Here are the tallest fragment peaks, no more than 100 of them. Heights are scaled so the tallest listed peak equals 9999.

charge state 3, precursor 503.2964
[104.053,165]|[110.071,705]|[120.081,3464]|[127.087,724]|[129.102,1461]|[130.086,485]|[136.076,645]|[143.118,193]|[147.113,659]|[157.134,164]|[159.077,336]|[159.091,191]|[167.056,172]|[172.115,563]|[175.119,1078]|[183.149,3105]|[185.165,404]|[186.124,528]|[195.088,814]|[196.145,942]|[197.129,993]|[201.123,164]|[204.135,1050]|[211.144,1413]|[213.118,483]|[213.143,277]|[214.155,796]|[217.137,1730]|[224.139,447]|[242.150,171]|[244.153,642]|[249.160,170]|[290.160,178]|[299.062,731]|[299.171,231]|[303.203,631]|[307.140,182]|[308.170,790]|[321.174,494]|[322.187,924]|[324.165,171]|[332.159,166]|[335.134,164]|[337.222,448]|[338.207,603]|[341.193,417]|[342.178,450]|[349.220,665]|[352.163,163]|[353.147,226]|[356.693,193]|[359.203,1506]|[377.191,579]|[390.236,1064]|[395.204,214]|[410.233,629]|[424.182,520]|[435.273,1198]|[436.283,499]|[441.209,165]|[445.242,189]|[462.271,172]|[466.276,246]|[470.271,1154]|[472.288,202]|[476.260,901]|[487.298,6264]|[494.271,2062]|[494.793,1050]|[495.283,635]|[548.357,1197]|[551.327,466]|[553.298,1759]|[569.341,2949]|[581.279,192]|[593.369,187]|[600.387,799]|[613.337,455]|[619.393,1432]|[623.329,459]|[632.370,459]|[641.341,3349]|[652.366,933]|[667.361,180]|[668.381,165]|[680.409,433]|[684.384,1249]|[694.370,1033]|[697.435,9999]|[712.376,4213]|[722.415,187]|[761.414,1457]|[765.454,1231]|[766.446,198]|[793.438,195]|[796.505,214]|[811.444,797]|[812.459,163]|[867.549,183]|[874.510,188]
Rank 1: HGLSVFAVPLPSRK
Match confidence: 99%
Modified residues: none | Theoretical neutral mass: 1506.8671 Da | Intensity explained: 58% | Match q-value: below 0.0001 | Neutral mass: 1506.867 Da | Stretches of unproven order: H1-G2, P11-R13
Ion assignments: y1 at 147.113, y4 at 487.298, y4++ at 244.153, y5 at 600.387, y6 at 697.435, y6++ at 349.220, y7 at 796.505, y8 at 867.549, b2 at 195.088, b3 at 308.170, b4 at 395.204, b5 at 494.271, b6 at 641.341, b6++ at 321.174, b7 at 712.376, b7++ at 356.693, b8 at 811.444, y1-H2O at 129.102, y1-NH3 at 130.086, y4-NH3 at 470.271, y6-NH3 at 680.409, b3-H2O at 290.160, b4-H2O at 377.191, b5-H2O at 476.260, b6-H2O at 623.329, b7-H2O at 694.370, b8-H2O at 793.438, a5 at 466.276, a7 at 684.384, int(PL-CO) at 183.149, int(VP) at 197.129, int(LS) at 201.123, int(PL) at 211.144, int(PSR) at 341.193, int(PLPSR) at 551.327, immonium H at 110.071, immonium F at 120.081
Likely interfering peptide: QLLVYSVGK, 2+, precursor 503.80. Ions: y2 at 204.135, b2 at 242.150, y3 at 303.203, y4 at 390.236, y5 at 553.298, y6 at 652.366, y7 at 765.454

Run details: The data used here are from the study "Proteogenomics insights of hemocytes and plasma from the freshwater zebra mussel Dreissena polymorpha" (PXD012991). The biological material was derived from Dreissena polymorpha. The sample was digested using trypsin. Instrument: Q Exactive.